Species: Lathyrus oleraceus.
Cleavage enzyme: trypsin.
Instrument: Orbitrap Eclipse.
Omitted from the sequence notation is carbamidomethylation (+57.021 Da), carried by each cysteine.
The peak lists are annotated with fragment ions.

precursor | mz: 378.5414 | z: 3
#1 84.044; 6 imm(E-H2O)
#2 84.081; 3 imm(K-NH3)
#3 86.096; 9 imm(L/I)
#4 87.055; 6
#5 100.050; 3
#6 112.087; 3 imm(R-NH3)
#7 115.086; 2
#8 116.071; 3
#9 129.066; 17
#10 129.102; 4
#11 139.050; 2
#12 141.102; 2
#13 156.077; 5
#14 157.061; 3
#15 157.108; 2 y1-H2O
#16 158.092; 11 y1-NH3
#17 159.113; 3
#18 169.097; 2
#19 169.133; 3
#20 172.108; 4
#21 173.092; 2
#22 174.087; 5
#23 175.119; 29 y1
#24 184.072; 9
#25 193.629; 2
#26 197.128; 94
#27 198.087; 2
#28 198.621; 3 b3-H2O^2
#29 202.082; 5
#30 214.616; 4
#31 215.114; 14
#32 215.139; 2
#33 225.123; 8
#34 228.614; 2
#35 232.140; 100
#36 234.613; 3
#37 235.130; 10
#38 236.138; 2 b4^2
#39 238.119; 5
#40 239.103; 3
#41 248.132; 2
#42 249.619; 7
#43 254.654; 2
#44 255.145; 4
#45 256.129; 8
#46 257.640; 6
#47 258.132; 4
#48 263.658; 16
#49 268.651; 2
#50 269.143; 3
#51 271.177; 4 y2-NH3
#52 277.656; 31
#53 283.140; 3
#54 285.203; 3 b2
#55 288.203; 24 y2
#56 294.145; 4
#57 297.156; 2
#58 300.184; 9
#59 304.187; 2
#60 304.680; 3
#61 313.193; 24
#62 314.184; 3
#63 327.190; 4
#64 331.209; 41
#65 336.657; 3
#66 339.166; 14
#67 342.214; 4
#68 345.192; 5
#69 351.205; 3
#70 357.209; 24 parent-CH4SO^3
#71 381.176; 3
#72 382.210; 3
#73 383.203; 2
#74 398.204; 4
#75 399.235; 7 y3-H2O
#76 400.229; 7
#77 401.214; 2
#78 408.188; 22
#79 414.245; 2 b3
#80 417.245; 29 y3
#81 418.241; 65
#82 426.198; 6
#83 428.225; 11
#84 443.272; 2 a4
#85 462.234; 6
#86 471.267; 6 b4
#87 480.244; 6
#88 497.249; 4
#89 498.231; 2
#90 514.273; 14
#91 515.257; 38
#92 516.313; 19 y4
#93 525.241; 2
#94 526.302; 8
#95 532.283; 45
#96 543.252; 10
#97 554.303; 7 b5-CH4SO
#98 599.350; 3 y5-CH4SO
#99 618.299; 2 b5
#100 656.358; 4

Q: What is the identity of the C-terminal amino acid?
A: The residue is arginine (R).

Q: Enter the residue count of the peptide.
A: Residues: 9.

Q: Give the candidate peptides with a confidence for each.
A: RKEGM(ox)VELR (very high, 99%)

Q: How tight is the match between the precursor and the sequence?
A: The computed m/z is 378.5414; the error is therefore +0.1 ppm.

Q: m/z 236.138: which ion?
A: For m/z 236.138, the assignment is b4^2: the first 4 residues (RKEG), charge 2+.

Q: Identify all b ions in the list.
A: b2, b3, b4 and b5.

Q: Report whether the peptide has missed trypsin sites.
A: 2: after R1 and K2.